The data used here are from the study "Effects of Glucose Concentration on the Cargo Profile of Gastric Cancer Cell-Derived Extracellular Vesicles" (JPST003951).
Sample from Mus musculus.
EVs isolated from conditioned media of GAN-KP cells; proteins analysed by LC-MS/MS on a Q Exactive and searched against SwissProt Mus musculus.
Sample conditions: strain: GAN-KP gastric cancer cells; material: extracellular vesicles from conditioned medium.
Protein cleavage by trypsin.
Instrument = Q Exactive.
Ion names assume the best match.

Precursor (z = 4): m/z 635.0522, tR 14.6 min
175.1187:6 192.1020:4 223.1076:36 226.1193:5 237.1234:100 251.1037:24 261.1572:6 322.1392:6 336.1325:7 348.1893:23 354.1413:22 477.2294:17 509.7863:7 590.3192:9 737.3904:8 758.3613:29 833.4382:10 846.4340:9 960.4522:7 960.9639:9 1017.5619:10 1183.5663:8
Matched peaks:
a2+	237.1234
internal YS-CO	223.1076
y19+++	758.3613
internal YS	251.1037
y3+	348.1893
internal SEH	354.1413
y4+	477.2294
y5+	590.3192
y6+	737.3904
internal SEH-H2O	336.1325
y16++	960.4522
y2+	261.1572
Proposed sequence: TYSEHPEKVNKDNEEFLESNK (0.90)
PTMs: none | Elemental formula: C109H165N29O41 | Calculated monoisotopic mass: 2536.1718 Da | Intensity explained: 79% | Cleavages seen: 7 of 20 | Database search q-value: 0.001 | Protein match: Ceruloplasmin (Cp, Q61147) | Protein positions: 932-952 | Organism: Mus musculus | Order not fixed by the main ion series: T1-Y2, S3-H5, P6-E15, N20-K21